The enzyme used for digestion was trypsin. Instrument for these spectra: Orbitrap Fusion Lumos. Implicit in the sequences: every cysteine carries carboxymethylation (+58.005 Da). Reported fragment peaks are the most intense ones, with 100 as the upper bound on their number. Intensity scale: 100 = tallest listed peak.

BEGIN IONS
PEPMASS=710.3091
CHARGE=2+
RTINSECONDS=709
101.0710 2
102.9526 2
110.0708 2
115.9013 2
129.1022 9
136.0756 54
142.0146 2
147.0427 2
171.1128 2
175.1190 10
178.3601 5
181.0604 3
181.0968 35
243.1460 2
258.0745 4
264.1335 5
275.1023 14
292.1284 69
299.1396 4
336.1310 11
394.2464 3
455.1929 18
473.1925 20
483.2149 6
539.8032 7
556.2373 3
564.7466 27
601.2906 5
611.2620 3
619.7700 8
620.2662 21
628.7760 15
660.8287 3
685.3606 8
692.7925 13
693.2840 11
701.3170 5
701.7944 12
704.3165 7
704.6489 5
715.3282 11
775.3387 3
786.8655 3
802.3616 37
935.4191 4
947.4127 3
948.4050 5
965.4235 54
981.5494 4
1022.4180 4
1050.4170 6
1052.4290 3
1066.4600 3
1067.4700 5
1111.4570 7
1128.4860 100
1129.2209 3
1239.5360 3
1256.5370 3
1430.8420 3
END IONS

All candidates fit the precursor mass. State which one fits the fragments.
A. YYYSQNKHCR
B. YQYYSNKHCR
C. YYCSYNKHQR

B - YQYYSNKHCR.

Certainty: almost certain
Annotation:
| m/z | ion |
|---|---|
| 101.0710 | immonium Q |
| 110.0708 | immonium H |
| 136.0756 | immonium Y |
| 175.1190 | y1 |
| 243.1460 | internal NK |
| 264.1335 | a2 |
| 275.1023 | b2-NH3 |
| 292.1284 | b2 |
| 336.1310 | y2 |
| 455.1929 | b3 |
| 473.1925 | y3 |
| 483.2149 | y7++ |
| 556.2373 | y8-NH3++ |
| 564.7466 | y8++ |
| 601.2906 | y4 |
| 619.7700 | y9-H2O++ |
| 620.2662 | y9-NH3++ |
| 628.7760 | y9++ |
| 701.7944 | precursor-NH3++ |
| 715.3282 | y5 |
| 802.3616 | y6 |
| 947.4127 | b7 |
| 948.4050 | y7-NH3 |
| 965.4235 | y7 |
| 1066.4600 | b8-H2O |
| 1111.4570 | y8-NH3 |
| 1128.4860 | y8 |
| 1256.5370 | y9 |